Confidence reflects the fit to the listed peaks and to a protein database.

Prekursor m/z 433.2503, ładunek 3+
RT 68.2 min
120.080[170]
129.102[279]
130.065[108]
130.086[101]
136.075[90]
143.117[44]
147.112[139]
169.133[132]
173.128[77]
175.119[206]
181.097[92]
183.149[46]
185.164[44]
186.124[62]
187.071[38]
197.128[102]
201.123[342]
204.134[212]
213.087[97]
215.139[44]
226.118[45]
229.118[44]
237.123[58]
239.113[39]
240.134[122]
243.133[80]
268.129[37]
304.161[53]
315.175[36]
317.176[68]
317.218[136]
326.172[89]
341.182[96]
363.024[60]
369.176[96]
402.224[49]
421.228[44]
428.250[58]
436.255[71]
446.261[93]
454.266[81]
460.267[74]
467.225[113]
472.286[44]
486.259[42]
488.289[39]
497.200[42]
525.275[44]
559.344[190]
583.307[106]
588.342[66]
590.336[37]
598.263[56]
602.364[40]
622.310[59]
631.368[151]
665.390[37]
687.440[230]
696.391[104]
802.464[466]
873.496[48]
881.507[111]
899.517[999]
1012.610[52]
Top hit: EGVLPDKLEIGK
Conf.: very strong
Formula: C58H100N14O19
Calculated monoisotopic mass: 1296.7289 Da
Intensity explained: 56%
Bond coverage: 10 of 11
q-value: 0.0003
Precursor neutral mass: 1296.729 Da
Order taken from the database: E1-G2
What each peak is: y_1-H2O 129.102 | y_1-NH3 130.086 | y_1 147.112 | y_2-H2O 186.124 | b_2 187.071 | y_2 204.134 | PD internal 213.087 | LE-CO internal 215.139 | LE internal 243.133 | b_3-H2O 268.129 | y_3 317.218 | LPD internal 326.172 | PDK internal 341.182 | y_4-H2O 428.250 | y_4 446.261 | LPDK internal 454.266 | DKLE internal 486.259 | y_5 559.344 | PDKLE internal 583.307 | y_6 687.440 | PDKLEI internal 696.391 | y_7 802.464 | y_8-H2O 881.507 | y_8 899.517 | y_9 1012.610

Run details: Conditions of this sample: organism: Cuerna striata; material: spermatostyles (pooled from several males); extract: SDS-PAGE gel slice, in-gel tryptic digest; fraction: gel slice 2. The protease here was trypsin. Analysis was carried out on Orbitrap Fusion Lumos.